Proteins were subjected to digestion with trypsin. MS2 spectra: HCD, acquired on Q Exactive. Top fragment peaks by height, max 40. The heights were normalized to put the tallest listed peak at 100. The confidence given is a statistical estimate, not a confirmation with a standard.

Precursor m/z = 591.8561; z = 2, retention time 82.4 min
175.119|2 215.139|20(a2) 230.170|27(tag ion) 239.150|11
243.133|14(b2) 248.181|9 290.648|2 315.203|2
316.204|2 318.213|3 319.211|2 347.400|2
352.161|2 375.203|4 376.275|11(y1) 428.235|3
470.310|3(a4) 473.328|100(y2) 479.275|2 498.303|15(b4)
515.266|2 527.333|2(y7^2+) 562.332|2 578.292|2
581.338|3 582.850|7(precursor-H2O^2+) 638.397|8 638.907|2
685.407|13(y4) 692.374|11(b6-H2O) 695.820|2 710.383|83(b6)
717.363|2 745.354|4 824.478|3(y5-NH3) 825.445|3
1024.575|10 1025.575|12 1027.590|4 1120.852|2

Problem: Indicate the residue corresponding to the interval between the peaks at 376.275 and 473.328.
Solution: Delta = 97.053; match: proline (P) (residue mass 97.053).

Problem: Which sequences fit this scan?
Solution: {"EIVRPDPK(+229.16)": "confident"}

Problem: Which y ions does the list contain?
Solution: y1, y2, y4 and y7.

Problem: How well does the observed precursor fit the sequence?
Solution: That is an error of +0.5 ppm, since the calculated m/z is 591.8558.

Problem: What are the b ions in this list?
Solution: b2, b4 and b6.